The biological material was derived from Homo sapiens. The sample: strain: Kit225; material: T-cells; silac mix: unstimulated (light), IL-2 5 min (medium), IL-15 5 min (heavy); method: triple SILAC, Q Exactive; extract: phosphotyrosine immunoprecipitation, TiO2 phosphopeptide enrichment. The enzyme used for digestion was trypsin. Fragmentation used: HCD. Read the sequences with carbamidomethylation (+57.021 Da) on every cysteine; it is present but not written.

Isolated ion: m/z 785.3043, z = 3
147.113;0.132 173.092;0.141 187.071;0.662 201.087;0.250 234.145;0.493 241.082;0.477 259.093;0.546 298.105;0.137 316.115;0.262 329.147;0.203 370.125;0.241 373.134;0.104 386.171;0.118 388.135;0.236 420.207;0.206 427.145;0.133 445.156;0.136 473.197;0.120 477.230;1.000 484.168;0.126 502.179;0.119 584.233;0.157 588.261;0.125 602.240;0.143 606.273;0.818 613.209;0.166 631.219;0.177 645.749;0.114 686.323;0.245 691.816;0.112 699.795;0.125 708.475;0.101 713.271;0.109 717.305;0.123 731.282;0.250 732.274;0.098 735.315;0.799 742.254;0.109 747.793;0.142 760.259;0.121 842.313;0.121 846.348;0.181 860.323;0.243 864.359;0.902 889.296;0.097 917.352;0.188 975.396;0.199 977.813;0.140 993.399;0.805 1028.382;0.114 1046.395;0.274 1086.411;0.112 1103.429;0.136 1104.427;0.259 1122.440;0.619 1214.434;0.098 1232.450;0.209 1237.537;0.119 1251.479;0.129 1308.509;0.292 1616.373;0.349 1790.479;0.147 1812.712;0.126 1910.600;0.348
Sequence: AEQGSEEEGEGEEEEEEGGESK
Estimated confidence: near certain, 99%
Molecular formula: C90H136N24O50
Theoretical neutral mass: 2352.8837 Da
Organism: Homo sapiens
Precursor neutral mass: 2352.891 Da
Assignments:
147.11 → y_1
173.09 → a_2
187.07 → internal-EG
201.09 → b_2
234.15 → y_2
241.08 → internal-EE-H2O
259.09 → internal-EE
298.11 → internal-EEG-H2O
316.12 → internal-EEG
329.15 → b_3
370.13 → internal-EEE-H2O
373.13 → internal-EGEG
386.17 → b_4
388.14 → internal-EEE
420.21 → y_4
445.16 → internal-EEEG
473.20 → b_5
477.23 → y_5
584.23 → b_6-H2O
588.26 → y_6-H2O
602.24 → b_6
606.27 → y_6
645.75 → y_12-H2O(2+)
713.27 → b_7-H2O
717.31 → y_7-H2O
731.28 → b_7
735.32 → y_7
747.79 → y_14(2+)
842.31 → b_8-H2O
846.35 → y_8-H2O
860.32 → b_8
864.36 → y_8
917.35 → b_9
975.40 → y_9-H2O
993.40 → y_9
1028.38 → b_10-H2O
1046.40 → b_10
1103.43 → b_11
1104.43 → y_10-H2O
1122.44 → y_10
1214.43 → b_12-H2O
1232.45 → b_12
1251.48 → y_11
1308.51 → y_12